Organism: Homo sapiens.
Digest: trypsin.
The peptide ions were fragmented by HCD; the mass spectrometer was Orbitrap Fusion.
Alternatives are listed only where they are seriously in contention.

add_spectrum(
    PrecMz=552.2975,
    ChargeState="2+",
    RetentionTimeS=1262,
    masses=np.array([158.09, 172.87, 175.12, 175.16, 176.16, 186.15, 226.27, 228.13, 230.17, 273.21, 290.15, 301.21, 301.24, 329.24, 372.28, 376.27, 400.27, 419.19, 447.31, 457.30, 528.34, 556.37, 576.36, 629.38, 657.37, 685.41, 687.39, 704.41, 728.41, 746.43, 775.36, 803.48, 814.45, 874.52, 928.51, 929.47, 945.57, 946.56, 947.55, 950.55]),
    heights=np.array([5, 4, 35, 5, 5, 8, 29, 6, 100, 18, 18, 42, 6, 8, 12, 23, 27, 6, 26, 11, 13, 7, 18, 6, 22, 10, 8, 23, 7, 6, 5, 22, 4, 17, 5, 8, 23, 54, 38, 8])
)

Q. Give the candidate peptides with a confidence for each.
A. [TMT6plex]-VQVEEDR (prob. 0.99)

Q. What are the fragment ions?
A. y1-17 (158.09) | y1 (175.12) | tag ion (230.17) | y2 (290.15) | a1 (301.24) | b1 (329.24) | y3 (419.19) | b2 (457.30) | b3 (556.37) | b4 (685.41) | y6 (775.36) | b5 (814.45) | b6 (929.47)